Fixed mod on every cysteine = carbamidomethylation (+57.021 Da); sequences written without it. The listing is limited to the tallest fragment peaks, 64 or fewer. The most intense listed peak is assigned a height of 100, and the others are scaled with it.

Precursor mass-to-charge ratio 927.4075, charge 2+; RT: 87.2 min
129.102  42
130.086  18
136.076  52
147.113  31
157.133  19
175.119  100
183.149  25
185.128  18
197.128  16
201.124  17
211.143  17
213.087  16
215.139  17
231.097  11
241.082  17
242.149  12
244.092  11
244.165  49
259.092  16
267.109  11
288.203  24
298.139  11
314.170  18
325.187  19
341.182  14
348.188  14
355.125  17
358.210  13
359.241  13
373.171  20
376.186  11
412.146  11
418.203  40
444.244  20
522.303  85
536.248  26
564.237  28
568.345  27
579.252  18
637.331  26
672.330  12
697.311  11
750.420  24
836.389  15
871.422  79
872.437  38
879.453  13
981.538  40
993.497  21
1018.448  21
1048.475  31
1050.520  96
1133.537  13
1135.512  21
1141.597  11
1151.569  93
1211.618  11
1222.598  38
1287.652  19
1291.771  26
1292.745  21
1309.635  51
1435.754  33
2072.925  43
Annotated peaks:
m/z 175.119: y1
m/z 288.203: y2
m/z 359.241: y3
m/z 522.303: y4
m/z 637.331: y5
m/z 750.420: y6
m/z 879.453: y7
m/z 993.497: y8
m/z 1050.520: y9
m/z 1151.569: y10
m/z 1222.598: y11
m/z 1309.635: y12
m/z 259.092: b2
m/z 241.082: b2-H2O
m/z 355.125: b3-H2O
m/z 412.146: b4-H2O
m/z 231.097: a2
m/z 157.133: internal-AL-CO
m/z 185.128: internal-AL
m/z 244.092: internal-EN
m/z 136.076: Y immonium
Peptide: EENGDSATGNELDYALR, probability 99%
Mods: none
Molecular formula: C75H116N22O33
Calculated monoisotopic mass: 1852.8075 Da
Error: -3.8 ppm
Intensity explained: 43%
Bond coverage: 13 of 16
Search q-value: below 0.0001
Precursor neutral mass: 1852.800 Da

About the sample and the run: Sample origin: Schistosoma mansoni. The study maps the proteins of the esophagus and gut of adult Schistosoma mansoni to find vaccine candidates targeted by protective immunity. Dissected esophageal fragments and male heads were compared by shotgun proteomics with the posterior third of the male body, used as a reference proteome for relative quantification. Conditions of this sample: material: male head; time: adult, 45 days after mouse infection; sex: male. Proteolysis was carried out with trypsin.